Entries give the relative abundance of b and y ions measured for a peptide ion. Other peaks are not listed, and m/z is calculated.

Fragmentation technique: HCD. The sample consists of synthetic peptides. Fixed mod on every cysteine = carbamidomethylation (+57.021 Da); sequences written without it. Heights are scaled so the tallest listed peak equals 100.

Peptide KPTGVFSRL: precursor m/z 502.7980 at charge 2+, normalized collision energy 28
438.751 | 100 [y8^2+]
876.494 | 99 [y8]
779.441 | 54 [y7]
226.155 | 43 [b2]
678.393 | 30 [y6]
522.303 | 20 [y4]
437.251 | 15 [b8^2+]
327.203 | 6 [b3]
483.293 | 6 [b5]
621.372 | 6 [y5]
375.235 | 4 [y3]
132.102 | 2 [y1]
630.361 | 2 [b6]
384.224 | 1 [b4]
390.224 | 1 [y7^2+]

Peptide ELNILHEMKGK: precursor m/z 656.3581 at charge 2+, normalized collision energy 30
729.371 | 100 [y6]
842.455 | 95 [y7]
357.177 | 64 [b3]
204.134 | 54 [y2]
535.295 | 44 [y9^2+]
592.312 | 39 [y5]
1069.582 | 39 [y9]
955.539 | 32 [y8]
470.261 | 29 [b4]
147.113 | 27 [y1]
463.270 | 27 [y4]
591.837 | 25 [y10^2+]
243.134 | 20 [b2]
849.446 | 20 [b7]
332.229 | 19 [y3]
980.487 | 17 [b8]
1108.582 | 12 [b9]
720.404 | 10 [b6]
478.273 | 5 [y8^2+]
583.345 | 5 [b5]
365.189 | 3 [y6^2+]

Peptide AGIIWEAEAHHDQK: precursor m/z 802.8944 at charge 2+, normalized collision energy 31
242.150 | 100 [b3]
1250.555 | 96 [y10]
1064.476 | 62 [y9]
935.433 | 55 [y8]
527.257 | 34 [y4]
625.781 | 31 [y10^2+]
664.316 | 31 [y5]
682.323 | 30 [y11^2+]
735.353 | 22 [y6]
864.396 | 21 [y7]
355.234 | 18 [b4]
1363.639 | 16 [y11]
1330.617 | 15 [b12]
541.313 | 13 [b5]
275.171 | 12 [y2]
390.198 | 12 [y3]
870.436 | 7 [b8]
147.113 | 4 [y1]

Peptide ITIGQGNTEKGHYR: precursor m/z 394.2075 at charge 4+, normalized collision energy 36
532.263 | 100 [y4]
660.358 | 55 [y5]
175.119 | 39 [y1]
338.182 | 33 [y2]
789.400 | 30 [y6]
1061.512 | 26 [y9]
215.139 | 25 [b2]
890.448 | 24 [y7]
475.241 | 23 [y3]
531.260 | 23 [y9^2+]
623.800 | 18 [y11^2+]
330.682 | 13 [y5^2+]
445.728 | 11 [y7^2+]
238.124 | 7 [y3^2+]
1004.491 | 6 [y8]
385.245 | 3 [b4]
395.204 | 3 [y6^2+]
502.749 | 3 [y8^2+]

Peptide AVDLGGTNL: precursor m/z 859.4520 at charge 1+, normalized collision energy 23
614.314 | 100 [b7]
728.357 | 77 [b8]
461.235 | 70 [y5]
689.346 | 57 [y7]
574.320 | 54 [y6]
456.245 | 41 [b5]
286.140 | 32 [b3]
513.267 | 30 [b6]
399.224 | 27 [b4]
347.193 | 14 [y3]
246.145 | 13 [y2]
404.214 | 13 [y4]

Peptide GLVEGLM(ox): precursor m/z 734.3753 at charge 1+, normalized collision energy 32
166.053 | 100 [y1]
279.137 | 42 [y2]
336.159 | 24 [y3]
270.181 | 21 [b3]
465.201 | 16 [y4]
171.113 | 15 [b2]
399.224 | 10 [b4]
456.245 | 10 [b5]
564.270 | 8 [y5]
569.329 | 7 [b6]

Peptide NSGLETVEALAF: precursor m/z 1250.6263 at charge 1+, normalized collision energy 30
372.188 | 100 [b4]
501.230 | 80 [b5]
259.104 | 70 [b3]
901.426 | 66 [b9]
830.389 | 63 [b8]
602.278 | 61 [b6]
202.082 | 57 [b2]
701.346 | 35 [b7]

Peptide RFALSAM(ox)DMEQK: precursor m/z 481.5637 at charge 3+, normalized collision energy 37
375.214 | 100 [b3]
646.367 | 74 [b6]
488.298 | 70 [b4]
575.330 | 70 [b5]
147.113 | 64 [y1]
650.281 | 35 [y5]
535.254 | 29 [y4]
275.171 | 28 [y2]
404.214 | 15 [y3]
797.317 | 13 [y6]
304.177 | 10 [b2]
908.429 | 5 [b8]
793.403 | 4 [b7]

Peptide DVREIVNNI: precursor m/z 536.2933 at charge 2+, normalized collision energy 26
712.399 | 100 [b6]
826.442 | 81 [b7]
613.330 | 72 [b5]
940.485 | 48 [b8]
246.145 | 27 [y2]
470.746 | 21 [b8^2+]
132.102 | 20 [y1]
360.188 | 14 [y3]
413.725 | 13 [b7^2+]
215.103 | 6 [b2]
500.246 | 6 [b4]
857.484 | 6 [y7]
356.703 | 4 [b6^2+]

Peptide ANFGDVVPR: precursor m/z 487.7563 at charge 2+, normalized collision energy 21
642.357 | 100 [y6]
789.425 | 93 [y7]
186.087 | 75 [b2]
272.172 | 43 [y2]
371.240 | 40 [y3]
395.216 | 37 [y7^2+]
585.336 | 36 [y5]
470.309 | 33 [y4]
333.156 | 22 [b3]
452.238 | 12 [y8^2+]
703.341 | 6 [b7]
390.177 | 5 [b4]
505.204 | 5 [b5]
604.273 | 5 [b6]
175.119 | 3 [y1]
903.468 | 1 [y8]

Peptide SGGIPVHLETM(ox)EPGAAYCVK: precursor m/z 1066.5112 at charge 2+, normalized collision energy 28
909.432 | 100 [y16^2+]
865.424 | 50 [y8]
811.371 | 31 [y14^2+]
406.212 | 25 [y3]
648.346 | 25 [b7]
761.430 | 25 [b8]
569.275 | 19 [y4]
994.466 | 19 [y9]
1267.599 | 19 [b12]
640.312 | 12 [y5]
890.473 | 12 [b9]
1242.549 | 12 [y11]
1371.592 | 12 [y12]
1484.676 | 12 [y13]
147.113 | 6 [y1]
202.082 | 6 [b3]
246.181 | 6 [y2]
315.166 | 6 [b4]
511.287 | 6 [b6]
782.377 | 6 [b16^2+]
991.521 | 6 [b10]